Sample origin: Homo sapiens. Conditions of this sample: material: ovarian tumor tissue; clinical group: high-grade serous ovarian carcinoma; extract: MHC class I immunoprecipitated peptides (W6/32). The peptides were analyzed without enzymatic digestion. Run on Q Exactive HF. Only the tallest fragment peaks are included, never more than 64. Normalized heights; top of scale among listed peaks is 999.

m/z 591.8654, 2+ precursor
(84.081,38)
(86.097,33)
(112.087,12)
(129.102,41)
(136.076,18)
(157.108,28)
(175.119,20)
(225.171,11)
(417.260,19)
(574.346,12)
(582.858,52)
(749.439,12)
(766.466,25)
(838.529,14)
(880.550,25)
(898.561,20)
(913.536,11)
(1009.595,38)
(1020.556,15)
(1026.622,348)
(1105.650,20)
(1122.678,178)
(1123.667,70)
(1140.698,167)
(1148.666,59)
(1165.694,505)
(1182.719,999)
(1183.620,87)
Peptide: RLFPPLRQR, probable, 90%; alternatively RFLPRPIRQ, outside chance, 5%
The evidence is split between these peptides.
Modifications: none | Elemental formula: C54H91N19O11 | Error: +1.4 ppm | Protein match: Ubiquitin-associated domain-containing protein 2 (UBAC2, Q8NBM4) | Species: Homo sapiens | Measured neutral mass: 1181.716 Da | Order not shown by the fragments: P4-R7
Ions assigned, taking the likeliest candidate:
- 86.097: imm. L/I
- 112.087: imm. R-NH3
- 157.108: y1-H2O
- 175.119: y1
- 417.260: b3
- 582.858: precursor-H2O^2
- 749.439: y6-NH3
- 766.466: y6
- 880.550: b7
- 913.536: y7
- 1009.595: y8-NH3
- 1026.622: y8
- 1182.719: precursor